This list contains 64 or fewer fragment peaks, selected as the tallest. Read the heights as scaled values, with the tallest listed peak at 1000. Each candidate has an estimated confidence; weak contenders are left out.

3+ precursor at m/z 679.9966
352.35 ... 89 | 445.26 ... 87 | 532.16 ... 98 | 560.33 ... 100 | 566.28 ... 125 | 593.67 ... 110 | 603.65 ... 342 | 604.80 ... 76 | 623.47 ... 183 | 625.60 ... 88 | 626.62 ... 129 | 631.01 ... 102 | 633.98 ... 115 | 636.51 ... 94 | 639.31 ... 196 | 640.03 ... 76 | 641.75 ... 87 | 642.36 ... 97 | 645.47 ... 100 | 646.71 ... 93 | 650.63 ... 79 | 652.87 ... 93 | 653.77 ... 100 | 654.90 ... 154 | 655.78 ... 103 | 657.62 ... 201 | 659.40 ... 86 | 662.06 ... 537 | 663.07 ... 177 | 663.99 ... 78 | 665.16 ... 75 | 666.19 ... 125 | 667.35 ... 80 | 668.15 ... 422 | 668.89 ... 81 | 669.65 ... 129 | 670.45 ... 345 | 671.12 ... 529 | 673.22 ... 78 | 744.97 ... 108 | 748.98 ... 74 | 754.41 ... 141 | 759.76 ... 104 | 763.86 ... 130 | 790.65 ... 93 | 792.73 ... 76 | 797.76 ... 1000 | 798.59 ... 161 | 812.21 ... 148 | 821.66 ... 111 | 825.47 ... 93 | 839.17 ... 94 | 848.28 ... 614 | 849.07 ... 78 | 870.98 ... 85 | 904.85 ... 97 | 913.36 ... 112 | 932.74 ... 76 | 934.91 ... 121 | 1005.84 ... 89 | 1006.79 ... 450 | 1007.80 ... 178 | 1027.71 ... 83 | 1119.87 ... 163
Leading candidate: DDITPDEKQELEEALHR
Certainty: high
Modified residues: none | Elemental formula: C85H136N24O34 | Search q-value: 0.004
Fragment assignments: {"b_4": 445.26, "y_13+++": 532.16, "y_15+++": 603.65, "b_11-H2O++": 633.98, "b_6-H2O": 639.31, "y_12++": 748.98, "y_6": 754.41, "y_13++": 797.76, "y_14++": 848.28, "y_15++": 904.85, "b_16++": 932.74}

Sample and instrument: The sample material stems from Selaginella moellendorffii. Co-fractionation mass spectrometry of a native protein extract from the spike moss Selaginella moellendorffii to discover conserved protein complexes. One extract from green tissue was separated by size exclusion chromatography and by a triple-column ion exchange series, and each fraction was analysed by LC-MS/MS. Recorded for this sample: run type: fraction series; material: green tissue; extract: native protein extract, size exclusion chromatography; fraction: SEC fraction 12. Proteolysis: trypsin. Instrument = Orbitrap Fusion Lumos. Low-resolution MS/MS; allow 0.5 m/z on fragment masses.